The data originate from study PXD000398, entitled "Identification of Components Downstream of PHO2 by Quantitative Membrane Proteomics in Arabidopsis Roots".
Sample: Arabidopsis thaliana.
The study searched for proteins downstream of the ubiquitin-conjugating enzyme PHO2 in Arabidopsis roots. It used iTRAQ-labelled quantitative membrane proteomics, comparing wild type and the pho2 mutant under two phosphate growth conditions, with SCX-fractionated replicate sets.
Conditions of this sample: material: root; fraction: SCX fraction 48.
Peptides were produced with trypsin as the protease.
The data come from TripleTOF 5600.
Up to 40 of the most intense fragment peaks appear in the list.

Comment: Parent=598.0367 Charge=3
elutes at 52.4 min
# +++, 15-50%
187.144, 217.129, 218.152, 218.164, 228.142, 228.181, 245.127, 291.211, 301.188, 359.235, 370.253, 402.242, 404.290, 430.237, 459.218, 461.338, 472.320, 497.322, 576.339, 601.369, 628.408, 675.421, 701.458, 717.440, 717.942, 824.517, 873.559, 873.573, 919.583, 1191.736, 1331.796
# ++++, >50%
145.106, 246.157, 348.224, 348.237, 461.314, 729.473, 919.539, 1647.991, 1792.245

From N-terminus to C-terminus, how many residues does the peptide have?
Number of residues: 12.

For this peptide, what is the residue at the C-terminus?
K, lysine.

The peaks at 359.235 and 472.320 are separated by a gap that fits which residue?
For a gap of 113.085, the match is leucine or isoleucine (L/I), with residue mass 113.084.

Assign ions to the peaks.
ion	m/z
y(1)	291.211
y(2)	348.237
y(3)	461.314
y(4)	576.339
y(5)	675.421
y(7)	919.539
y(8)	1191.736
y(10)++	717.440
b(1)	246.157
b(2)	359.235
b(3)	472.320
b(4)	601.369
b(5)	873.559
b(9)	1331.796
a(1)	218.164
int PF	245.127
y(10)++ 13C	717.942

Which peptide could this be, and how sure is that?
[iTRAQ4plex]-TILEK[iTRAQ4plex]PFVDIGK[iTRAQ4plex]
Probability: 99%

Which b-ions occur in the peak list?
b1, b2, b3, b4, b5 and b9.

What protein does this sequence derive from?
Calcium-dependent protein kinase 31 (CPK31, Q9S9V0), residues 15 to 26; the same sequence is also encoded elsewhere (other genes: 3).

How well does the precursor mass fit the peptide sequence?
Calculated m/z: 598.0363; error: +0.6 ppm.

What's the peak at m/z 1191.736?
At m/z 1191.736: y(8), corresponding to the last 8 residues (KPFVDIGK), charge 1+.